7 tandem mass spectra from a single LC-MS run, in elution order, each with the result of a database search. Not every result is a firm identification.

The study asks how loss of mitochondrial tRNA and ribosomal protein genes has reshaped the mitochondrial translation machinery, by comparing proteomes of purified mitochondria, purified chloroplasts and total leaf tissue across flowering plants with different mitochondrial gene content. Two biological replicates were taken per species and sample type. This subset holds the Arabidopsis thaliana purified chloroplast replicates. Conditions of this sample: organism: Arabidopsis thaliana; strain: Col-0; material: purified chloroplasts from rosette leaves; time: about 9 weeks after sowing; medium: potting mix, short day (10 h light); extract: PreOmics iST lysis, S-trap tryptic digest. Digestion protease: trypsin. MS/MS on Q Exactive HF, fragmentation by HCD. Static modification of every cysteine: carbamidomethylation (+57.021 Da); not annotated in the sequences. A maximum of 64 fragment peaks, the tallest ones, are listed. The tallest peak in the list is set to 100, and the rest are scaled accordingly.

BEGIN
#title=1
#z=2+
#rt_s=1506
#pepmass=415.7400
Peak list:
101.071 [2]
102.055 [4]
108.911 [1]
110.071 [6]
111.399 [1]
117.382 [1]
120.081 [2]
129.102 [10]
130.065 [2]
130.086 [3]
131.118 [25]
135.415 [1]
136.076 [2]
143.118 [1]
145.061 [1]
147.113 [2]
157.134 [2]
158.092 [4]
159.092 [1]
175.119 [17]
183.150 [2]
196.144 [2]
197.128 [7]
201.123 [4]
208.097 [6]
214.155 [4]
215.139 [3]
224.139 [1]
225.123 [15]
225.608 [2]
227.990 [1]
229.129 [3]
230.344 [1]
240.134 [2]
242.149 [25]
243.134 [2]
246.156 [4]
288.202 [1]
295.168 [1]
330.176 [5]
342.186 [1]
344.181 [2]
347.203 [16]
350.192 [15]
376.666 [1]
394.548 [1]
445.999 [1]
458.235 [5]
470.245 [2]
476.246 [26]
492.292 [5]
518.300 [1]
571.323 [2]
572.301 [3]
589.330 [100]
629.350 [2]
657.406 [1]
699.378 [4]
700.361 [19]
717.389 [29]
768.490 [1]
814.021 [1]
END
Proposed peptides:
#1 IQLETAR (prob. 99%)
Theoretical neutral mass: 829.4658 Da
Precursor mass error: -0.4 ppm
Precursor neutral mass: 829.465 Da
Peak labels: 175.12 = y1 | 246.16 = y2 | 347.20 = y3 | 476.25 = y4 | 589.33 = y5 | 295.17 = y5(2+) | 717.39 = y6 | 242.15 = b2 | 158.09 = y1-NH3 | 229.13 = y2-NH3 | 330.18 = y3-NH3 | 458.24 = y4-H2O | 571.32 = y5-H2O | 572.30 = y5-NH3 | 699.38 = y6-H2O | 700.36 = y6-NH3 | 350.19 = y6-H2O(2+) | 224.14 = b2-H2O | 225.12 = b2-NH3 | 214.16 = a2 | 215.14 = int. LE-CO | 243.13 = int. LE | 344.18 = int. LET | 101.07 = immonium Q | 102.06 = immonium E

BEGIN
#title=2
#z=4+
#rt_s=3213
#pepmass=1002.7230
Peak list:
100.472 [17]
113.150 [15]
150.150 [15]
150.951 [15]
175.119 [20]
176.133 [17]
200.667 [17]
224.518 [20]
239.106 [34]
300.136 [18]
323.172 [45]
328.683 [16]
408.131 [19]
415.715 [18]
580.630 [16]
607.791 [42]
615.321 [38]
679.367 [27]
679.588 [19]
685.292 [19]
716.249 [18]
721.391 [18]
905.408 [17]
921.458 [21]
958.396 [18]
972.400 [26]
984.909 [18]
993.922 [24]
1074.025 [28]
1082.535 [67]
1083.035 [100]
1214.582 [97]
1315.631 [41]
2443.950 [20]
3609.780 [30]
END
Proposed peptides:
#1 ALSPAESQTEDQTQTQEPPQPTTVQTPTGESQPNGTAR (prob. 60%)
Precursor neutral mass: 4006.863 Da
Peak labels: 175.12 = y1 | 615.32 = y6 | 415.72 = y8(2+) | 1214.58 = y12 | 607.79 = y12(2+) | 1315.63 = y13 | 921.46 = y18(2+) | 1082.54 = y21(2+) | 1074.03 = y21-NH3(2+) | 323.17 = int. PPQ | 1083.04 = y21(2+) M+1

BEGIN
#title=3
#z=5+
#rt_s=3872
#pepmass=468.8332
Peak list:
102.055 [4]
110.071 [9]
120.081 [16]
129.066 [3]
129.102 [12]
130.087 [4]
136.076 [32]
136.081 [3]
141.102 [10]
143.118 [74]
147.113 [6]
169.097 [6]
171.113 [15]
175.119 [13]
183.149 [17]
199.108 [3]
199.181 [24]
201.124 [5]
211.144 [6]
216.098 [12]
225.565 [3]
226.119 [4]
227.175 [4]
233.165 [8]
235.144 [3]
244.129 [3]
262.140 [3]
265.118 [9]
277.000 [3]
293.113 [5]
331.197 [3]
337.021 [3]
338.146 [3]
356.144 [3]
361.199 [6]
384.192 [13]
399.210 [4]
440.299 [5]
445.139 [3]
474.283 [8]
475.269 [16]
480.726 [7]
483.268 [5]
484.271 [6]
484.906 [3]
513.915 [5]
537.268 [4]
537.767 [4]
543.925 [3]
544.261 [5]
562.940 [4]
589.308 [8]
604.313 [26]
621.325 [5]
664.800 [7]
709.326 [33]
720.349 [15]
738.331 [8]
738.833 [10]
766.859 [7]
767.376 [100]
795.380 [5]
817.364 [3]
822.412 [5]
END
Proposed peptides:
#1 KDPGSKPEEEGLLSDHPYVDK (prob. 90%)
Theoretical neutral mass: 2339.1281 Da
Precursor mass error: +0.6 ppm
Precursor neutral mass: 2339.130 Da
Peak labels: 147.11 = y1 | 262.14 = y2 | 621.33 = y5 | 480.73 = y8(2+) | 537.27 = y9(2+) | 544.26 = y14(3+) | 244.13 = b2 | 129.10 = y1-H2O | 130.09 = y1-NH3 | 226.12 = b2-H2O | 102.06 = immonium E | 110.07 = immonium H | 136.08 = immonium Y | 537.77 = y9(2+) M+1

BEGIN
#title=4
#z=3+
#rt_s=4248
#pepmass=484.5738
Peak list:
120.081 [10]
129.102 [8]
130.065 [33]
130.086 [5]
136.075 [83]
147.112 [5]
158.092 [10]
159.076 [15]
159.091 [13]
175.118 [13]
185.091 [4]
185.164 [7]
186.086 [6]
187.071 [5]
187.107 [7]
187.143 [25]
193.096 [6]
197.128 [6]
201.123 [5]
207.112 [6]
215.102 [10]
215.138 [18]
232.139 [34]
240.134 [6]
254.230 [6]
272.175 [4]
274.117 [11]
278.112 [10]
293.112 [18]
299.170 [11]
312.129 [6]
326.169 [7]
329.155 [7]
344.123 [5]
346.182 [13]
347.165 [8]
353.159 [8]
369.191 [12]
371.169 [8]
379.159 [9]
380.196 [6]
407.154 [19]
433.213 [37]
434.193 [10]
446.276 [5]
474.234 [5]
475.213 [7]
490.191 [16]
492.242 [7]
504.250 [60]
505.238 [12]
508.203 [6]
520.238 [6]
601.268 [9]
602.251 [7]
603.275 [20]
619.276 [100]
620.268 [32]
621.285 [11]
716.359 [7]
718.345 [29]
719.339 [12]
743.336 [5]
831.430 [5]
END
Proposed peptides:
#1 GGYEITIVDASNGR (prob. 99%)
Theoretical neutral mass: 1450.7052 Da
Precursor mass error: -3.9 ppm
Precursor neutral mass: 1450.700 Da
Peak labels: 175.12 = y1 | 232.14 = y2 | 346.18 = y3 | 433.21 = y4 | 504.25 = y5 | 619.28 = y6 | 718.35 = y7 | 831.43 = y8 | 278.11 = b3 | 407.15 = b4 | 520.24 = b5 | 621.29 = b6 | 158.09 = y1-NH3 | 329.16 = y3-NH3 | 601.27 = y6-H2O | 602.25 = y6-NH3 | 603.28 = b6-H2O | 716.36 = b7-H2O | 379.16 = a4 | 492.24 = a5 | 159.08 = int. AS | 187.07 = int. DA | 187.11 = int. VD-CO | 187.14 = int. IT-CO | 197.13 = int. IT-H2O | 215.10 = int. VD | 215.14 = int. IT | 293.11 = int. YE | 136.08 = immonium Y

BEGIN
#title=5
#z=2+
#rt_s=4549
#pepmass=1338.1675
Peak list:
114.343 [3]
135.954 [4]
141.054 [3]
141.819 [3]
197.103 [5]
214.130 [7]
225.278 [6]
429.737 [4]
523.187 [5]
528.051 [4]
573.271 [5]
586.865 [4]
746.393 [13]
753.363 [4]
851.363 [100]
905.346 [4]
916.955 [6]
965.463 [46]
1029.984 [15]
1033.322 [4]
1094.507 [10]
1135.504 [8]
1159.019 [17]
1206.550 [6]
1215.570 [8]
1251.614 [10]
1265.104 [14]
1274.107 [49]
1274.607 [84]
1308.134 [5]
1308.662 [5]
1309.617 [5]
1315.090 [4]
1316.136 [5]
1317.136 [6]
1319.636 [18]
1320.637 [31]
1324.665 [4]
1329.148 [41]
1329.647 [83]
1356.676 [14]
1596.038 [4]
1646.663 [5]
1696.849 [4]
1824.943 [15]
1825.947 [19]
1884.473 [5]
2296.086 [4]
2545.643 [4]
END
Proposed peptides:
#1 GRGGSTGYDNAVALPAGGRGDEEELVK (prob. 90%)
Theoretical neutral mass: 2674.2947 Da
Precursor mass error: +9.6 ppm
Protein: Oxygen-evolving enhancer protein 1-1, chloroplastic (PSBO1, P23321)
Precursor neutral mass: 2674.320 Da
Peak labels: 746.39 = y6 | 1356.68 = y13 | 1824.94 = y18 | 214.13 = b2 | 573.27 = b7 | 851.36 = b9 | 1135.50 = b12 | 1206.55 = b13 | 1319.64 = b14 | 965.46 = b21(2+) | 1029.98 = b22(2+) | 1094.51 = b23(2+) | 1159.02 = b24(2+) | 1215.57 = b25(2+) | 1265.10 = b26(2+) | 197.10 = b2-NH3 | 1329.15 = parent-H2O(2+) | 1329.65 = parent-NH3(2+) | 1825.95 = y18 M+1

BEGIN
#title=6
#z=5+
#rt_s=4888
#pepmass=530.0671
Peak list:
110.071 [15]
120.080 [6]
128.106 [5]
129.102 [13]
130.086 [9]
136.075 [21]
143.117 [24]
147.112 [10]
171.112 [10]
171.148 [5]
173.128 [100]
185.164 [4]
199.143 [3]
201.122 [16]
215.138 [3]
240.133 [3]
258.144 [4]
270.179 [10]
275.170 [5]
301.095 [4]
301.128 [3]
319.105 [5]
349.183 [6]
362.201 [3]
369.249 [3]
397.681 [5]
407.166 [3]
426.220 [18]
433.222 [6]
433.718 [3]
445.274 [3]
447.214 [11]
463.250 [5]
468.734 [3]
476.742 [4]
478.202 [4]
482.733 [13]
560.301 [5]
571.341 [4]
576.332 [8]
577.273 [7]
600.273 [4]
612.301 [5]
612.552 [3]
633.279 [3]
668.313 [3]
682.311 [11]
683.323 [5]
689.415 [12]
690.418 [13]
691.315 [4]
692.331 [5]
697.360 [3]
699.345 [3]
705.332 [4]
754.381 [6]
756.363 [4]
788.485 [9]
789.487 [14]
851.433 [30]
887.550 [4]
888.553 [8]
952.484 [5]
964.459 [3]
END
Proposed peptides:
#1 SLVAYHEVGHAVCGTLTPGHDAVQK (prob. 90%)
Theoretical neutral mass: 2645.3020 Da
Precursor mass error: -1.1 ppm
Precursor neutral mass: 2645.299 Da
Peak labels: 147.11 = y1 | 275.17 = y2 | 445.27 = y4 | 560.30 = y5 | 697.36 = y6 | 349.18 = y6(2+) | 754.38 = y7 | 851.43 = y8 | 426.22 = y8(2+) | 952.48 = y9 | 476.74 = y9(2+) | 692.33 = y13(2+) | 201.12 = b2 | 129.10 = y1-H2O | 130.09 = y1-NH3 | 258.14 = y2-NH3 | 683.32 = y13-H2O(2+) | 173.13 = a2 | 215.14 = int. TL | 301.10 = int. CGT-H2O | 301.13 = int. YH | 319.11 = int. CGT | 407.17 = int. PGHD | 478.20 = int. PGHDA | 577.27 = int. PGHDAV | 110.07 = immonium H | 136.08 = immonium Y
Likely co-fragmented peptide: GIVVLITSQK/2 at m/z 529.33, with 171.11 = b2 | 270.18 = b3 | 362.20 = y3 | 369.25 = b4 | 463.25 = y4 | 576.33 = y5 | 689.42 = y6 | 788.49 = y7 | 887.55 = y8

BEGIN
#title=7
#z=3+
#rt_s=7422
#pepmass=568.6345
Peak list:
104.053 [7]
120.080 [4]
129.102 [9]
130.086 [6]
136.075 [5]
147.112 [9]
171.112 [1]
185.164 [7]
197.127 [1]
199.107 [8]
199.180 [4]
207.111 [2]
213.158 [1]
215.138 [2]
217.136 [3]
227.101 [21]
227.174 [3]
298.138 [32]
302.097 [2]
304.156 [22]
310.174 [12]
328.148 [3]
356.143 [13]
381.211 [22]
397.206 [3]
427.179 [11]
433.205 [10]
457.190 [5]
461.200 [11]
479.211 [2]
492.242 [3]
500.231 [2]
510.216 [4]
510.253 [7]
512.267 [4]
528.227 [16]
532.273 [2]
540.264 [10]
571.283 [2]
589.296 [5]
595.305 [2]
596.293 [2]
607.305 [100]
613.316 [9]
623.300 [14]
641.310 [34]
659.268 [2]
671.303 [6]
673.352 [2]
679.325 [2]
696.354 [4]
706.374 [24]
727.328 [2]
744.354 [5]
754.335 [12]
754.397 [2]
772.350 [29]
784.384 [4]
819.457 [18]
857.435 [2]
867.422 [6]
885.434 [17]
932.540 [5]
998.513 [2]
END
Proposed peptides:
#1 TPEEALMILVPEAYK (prob. 99%)
Theoretical neutral mass: 1702.8852 Da
Precursor mass error: -2.0 ppm
Precursor neutral mass: 1702.882 Da
Peak labels: 147.11 = y1 | 310.17 = y2 | 381.21 = y3 | 510.25 = y4 | 607.31 = y5 | 304.16 = y5(2+) | 706.37 = y6 | 819.46 = y7 | 932.54 = y8 | 199.11 = b2 | 328.15 = b3 | 457.19 = b4 | 528.23 = b5 | 641.31 = b6 | 772.35 = b7 | 885.43 = b8 | 998.51 = b9 | 129.10 = y1-H2O | 130.09 = y1-NH3 | 492.24 = y4-H2O | 589.30 = y5-H2O | 510.22 = b5-H2O | 623.30 = b6-H2O | 754.34 = b7-H2O | 867.42 = b8-H2O | 171.11 = a2 | 500.23 = a5 | 613.32 = a6 | 744.35 = a7 | 857.44 = a8 | 185.16 = int. LV-CO | 197.13 = int. VP | 199.18 = int. IL-CO | 213.16 = int. LV | 227.10 = int. PE | 227.17 = int. IL | 298.14 = int. PEA | 356.14 = int. PEE | 397.21 = int. VPEA | 427.18 = int. PEEA | 461.20 = int. PEAY | 540.26 = int. PEEAL | 671.30 = int. PEEALM | 104.05 = immonium M | 136.08 = immonium Y